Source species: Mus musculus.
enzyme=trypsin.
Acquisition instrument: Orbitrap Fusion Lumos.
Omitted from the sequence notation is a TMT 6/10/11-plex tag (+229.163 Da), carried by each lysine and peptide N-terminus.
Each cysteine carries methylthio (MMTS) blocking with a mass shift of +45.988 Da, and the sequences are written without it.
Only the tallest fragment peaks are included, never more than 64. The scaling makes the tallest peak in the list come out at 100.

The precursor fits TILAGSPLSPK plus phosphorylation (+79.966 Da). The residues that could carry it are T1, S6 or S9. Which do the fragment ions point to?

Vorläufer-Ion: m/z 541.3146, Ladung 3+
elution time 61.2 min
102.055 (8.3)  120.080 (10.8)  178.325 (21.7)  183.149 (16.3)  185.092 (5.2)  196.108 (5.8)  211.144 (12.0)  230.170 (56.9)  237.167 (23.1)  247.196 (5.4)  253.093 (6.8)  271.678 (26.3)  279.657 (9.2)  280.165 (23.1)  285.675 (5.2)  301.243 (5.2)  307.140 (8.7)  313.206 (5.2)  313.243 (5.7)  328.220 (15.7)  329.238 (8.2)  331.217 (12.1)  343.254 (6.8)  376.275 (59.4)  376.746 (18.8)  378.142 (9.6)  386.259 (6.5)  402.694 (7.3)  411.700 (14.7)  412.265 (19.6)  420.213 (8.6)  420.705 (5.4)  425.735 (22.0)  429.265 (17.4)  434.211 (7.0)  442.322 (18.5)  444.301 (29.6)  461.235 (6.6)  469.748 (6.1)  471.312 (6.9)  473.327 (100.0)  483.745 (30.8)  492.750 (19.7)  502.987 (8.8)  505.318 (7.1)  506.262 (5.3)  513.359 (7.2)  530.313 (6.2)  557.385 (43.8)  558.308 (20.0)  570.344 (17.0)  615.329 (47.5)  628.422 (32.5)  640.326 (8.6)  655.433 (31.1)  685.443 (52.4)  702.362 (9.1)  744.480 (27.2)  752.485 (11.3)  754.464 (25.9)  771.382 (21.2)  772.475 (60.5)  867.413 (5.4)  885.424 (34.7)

Result: site S9, TILAGSPLS[Phospho]PK. There is a fit between y5(2+) at 425.735, y3 at 640.326 and b6 at 772.475 and S9, and none between y5(2+) at 425.735, y3 at 640.326 and b6 at 772.475 and S6. Placement on S9 fits b3 at 557.385, b5 at 685.443 and b6 at 772.475; placement on T1 does not.

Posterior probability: 99%
Ion assignments: 183.15 -> int PL-CO, 185.09 -> int SP, 211.14 -> int PL, 230.17 -> tag ion, 237.17 -> y2(2+), 271.68 -> y3-H3PO4(2+), 328.22 -> y4-H3PO4(2+), 331.22 -> b1, 376.28 -> y1, 376.75 -> y5-H3PO4(2+), 378.14 -> int PLS[Phospho], 425.74 -> y5(2+), 444.30 -> b2, 473.33 -> y2, 557.39 -> b3, 628.42 -> b4, 640.33 -> y3, 655.43 -> y4-H3PO4, 685.44 -> b5, 744.48 -> a6, 752.49 -> y5-H3PO4, 754.46 -> b6-H2O, 772.48 -> b6